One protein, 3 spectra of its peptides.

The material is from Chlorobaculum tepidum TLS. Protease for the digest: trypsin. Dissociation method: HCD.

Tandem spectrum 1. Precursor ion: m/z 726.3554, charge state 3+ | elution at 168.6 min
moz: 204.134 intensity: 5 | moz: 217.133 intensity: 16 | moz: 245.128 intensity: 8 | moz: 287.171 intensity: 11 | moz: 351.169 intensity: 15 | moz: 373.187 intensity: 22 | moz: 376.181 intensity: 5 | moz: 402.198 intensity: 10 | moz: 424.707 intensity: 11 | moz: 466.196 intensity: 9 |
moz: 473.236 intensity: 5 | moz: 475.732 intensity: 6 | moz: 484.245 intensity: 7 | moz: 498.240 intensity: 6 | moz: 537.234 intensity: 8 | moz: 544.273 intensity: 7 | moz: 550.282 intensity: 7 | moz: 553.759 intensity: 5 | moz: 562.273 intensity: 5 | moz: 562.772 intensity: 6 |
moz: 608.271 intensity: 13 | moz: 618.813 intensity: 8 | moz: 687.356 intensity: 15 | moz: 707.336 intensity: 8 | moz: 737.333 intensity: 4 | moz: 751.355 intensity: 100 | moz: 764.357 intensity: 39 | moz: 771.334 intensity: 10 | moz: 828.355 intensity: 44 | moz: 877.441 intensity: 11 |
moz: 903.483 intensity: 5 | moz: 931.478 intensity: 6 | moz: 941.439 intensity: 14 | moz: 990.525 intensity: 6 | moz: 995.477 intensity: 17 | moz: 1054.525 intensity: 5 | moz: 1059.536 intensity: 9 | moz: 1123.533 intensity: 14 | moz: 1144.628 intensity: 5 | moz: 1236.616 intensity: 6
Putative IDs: {"RM[Oxidation]VFSNPFQLIGYAADM[Oxidation]GK": "firm, 99%"}
Fragment matches: 751.355 b6; 828.355 y8; 764.357 y8-CH4SO; 373.187 PFQ internal; 995.477 b8; 217.133 PF-CO internal; 687.356 b6-CH4SO; 351.169 y3; 1123.533 b9; 941.439 y9; 608.271 y6; 287.171 y3-CH4SO; 424.707 b7^2+; 877.441 y9-CH4SO; 402.198 y4-CH4SO; 771.334 y7; 1059.536 b9-CH4SO; 466.196 y4; 618.813 b10^2+; 537.234 y5; 707.336 y7-CH4SO; 245.128 PF internal; 550.282 b4; 544.273 y6-CH4SO; 498.240 b8^2+; 990.525 y10-CH4SO; 1236.616 b10; 931.478 b8-CH4SO; 562.772 b9^2+ isotope; 562.273 b9^2+; 473.236 y5-CH4SO; 1054.525 y10; 553.759 b9-NH3^2+; 376.181 b6^2+; 204.134 y2

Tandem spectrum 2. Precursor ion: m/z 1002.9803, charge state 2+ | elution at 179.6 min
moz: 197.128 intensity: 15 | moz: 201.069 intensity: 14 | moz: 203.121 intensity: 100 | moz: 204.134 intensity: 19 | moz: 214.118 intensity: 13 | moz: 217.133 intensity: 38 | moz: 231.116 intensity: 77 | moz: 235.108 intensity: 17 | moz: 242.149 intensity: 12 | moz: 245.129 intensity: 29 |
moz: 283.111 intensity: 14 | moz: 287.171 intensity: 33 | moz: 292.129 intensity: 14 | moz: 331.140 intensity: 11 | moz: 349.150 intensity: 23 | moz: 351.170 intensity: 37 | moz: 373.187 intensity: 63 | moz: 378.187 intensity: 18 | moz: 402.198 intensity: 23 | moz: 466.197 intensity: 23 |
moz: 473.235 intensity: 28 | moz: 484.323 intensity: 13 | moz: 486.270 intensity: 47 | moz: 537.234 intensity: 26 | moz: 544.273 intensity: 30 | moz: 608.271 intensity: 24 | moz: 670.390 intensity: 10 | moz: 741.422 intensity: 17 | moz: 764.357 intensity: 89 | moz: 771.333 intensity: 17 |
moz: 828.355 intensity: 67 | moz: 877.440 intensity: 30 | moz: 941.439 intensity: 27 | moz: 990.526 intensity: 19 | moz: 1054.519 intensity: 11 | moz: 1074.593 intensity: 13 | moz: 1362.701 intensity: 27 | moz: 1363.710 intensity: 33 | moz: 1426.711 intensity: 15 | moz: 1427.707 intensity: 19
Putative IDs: {"MVFSNPFQLIGYAADM[Oxidation]GK": "firm, 99%"}
Fragment matches: 203.121 a2; 764.357 y8-CH4SO; 231.116 b2; 828.355 y8; 373.187 PFQ internal; 486.270 PFQL internal; 351.170 y3; 1363.710 y13-CH4SO isotope; 287.171 y3-CH4SO; 877.440 y9-CH4SO; 544.273 y6-CH4SO; 473.235 y5-CH4SO; 941.439 y9; 1362.701 y13-CH4SO; 537.234 y5; 608.271 y6; 349.150 FSN internal; 402.198 y4-CH4SO; 466.197 y4; 990.526 y10-CH4SO; 1427.707 y13 isotope; 204.134 y2; 378.187 b3; 771.333 y7; 1426.711 y13; 292.129 GYA internal; 1054.519 y10; 331.140 FSN-H2O internal

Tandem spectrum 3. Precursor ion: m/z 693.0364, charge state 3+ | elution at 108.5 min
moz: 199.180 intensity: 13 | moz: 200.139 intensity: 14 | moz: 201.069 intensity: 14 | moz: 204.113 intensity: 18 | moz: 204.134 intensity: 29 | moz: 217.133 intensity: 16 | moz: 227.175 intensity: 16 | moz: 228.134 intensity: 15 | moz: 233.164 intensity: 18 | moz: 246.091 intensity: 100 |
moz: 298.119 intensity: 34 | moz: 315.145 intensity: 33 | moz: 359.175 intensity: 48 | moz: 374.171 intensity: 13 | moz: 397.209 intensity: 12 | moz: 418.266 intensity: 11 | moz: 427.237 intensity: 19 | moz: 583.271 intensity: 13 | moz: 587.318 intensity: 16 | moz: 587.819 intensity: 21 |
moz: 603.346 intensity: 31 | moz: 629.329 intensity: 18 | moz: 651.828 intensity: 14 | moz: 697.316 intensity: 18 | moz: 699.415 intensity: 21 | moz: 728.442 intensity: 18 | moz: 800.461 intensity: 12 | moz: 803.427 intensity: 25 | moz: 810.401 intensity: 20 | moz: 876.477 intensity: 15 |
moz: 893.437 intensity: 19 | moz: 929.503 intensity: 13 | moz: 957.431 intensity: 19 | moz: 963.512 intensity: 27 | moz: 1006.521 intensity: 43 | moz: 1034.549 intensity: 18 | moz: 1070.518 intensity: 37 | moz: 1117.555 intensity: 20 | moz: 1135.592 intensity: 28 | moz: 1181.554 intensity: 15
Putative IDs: {"MNLIINDKTASSSVGQTIGK": "firm, 99%"}
Fragment matches: 246.091 b2; 359.175 b3; 603.346 y6; 204.134 y2; 1135.592 y12; 963.512 y10; 803.427 y16^2+; 1034.549 y11; 876.477 y9; 418.266 y4
Further peaks fit a co-eluting peptide: WQIM[Oxidation]INGESYK, 2+, precursor 692.83. Ions: 315.145 b2; 397.209 y3; 583.271 y5; 697.316 y6; 810.401 y7; 957.431 y8; 1070.518 y9

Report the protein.
Chlorosome protein I (csmI, O68988).

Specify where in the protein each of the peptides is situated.
MNLIINDKTASSSVGQTIGK (1-20), RMVFSNPFQLIGYAADMGK (98-116), MVFSNPFQLIGYAADMGK (99-116).

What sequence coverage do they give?
Covered: 39 of 244 residues = 16%.